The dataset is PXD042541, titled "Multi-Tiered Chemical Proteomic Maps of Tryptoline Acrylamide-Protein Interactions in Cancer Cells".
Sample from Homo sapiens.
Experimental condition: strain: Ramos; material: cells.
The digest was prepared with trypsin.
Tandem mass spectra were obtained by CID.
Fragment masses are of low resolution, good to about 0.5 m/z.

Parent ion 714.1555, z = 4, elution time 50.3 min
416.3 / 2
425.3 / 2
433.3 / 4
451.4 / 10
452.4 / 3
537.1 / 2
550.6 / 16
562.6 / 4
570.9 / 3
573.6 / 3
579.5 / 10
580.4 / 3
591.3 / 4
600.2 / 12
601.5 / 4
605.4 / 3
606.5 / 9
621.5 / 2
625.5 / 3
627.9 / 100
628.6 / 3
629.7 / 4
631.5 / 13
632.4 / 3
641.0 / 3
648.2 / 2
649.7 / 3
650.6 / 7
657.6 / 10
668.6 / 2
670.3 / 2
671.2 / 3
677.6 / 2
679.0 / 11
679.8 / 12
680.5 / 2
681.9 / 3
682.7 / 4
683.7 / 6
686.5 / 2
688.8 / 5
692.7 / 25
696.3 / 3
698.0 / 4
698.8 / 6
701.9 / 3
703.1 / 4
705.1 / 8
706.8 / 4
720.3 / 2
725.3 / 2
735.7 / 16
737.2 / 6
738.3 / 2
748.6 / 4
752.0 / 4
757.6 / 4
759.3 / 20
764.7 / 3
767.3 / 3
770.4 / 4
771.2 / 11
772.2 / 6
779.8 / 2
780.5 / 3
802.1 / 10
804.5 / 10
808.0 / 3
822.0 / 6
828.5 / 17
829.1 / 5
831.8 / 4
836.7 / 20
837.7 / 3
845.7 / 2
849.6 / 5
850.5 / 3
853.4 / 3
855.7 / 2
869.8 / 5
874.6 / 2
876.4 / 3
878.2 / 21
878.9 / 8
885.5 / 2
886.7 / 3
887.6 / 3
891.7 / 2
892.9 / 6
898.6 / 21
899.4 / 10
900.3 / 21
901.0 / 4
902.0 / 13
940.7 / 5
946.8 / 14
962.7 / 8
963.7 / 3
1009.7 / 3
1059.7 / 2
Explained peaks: y1 451.4 | y2 579.5 | y3 650.6 | y5 2+ 606.5 | y8 2+ 771.2 | y9 2+ 828.5 | y10 2+ 878.2 | y11 2+ 946.8 | y11 3+ 631.5 | b3 601.5 | b5 849.6 | b6 962.7 | b7 2+ 550.6 | b8 2+ 600.2 | b9 2+ 657.6 | b13 3+ 692.7 | b14 3+ 735.7 | b15 3+ 759.3 | b16 3+ or y16-H2O 3+ 802.1 | y1 isotope 452.4 | y2 isotope 580.4 | b5 isotope 850.5 | b6 isotope 963.7
Best match: (tmtpro)-QPAFTIHVDEAEK(tmtpro)EAQK(tmtpro) (prob. 0.99)
Elemental formula: C109[13C]21H208N26[15N]6O38 | Theoretical neutral mass: 2852.5854 Da | Cleavages seen: 11 of 16 | Protein match: Cyclin-A2 (CCNA2, P20248) | Location: 96-112 | Protein's organism: Homo sapiens | Measured neutral mass: 2852.593 Da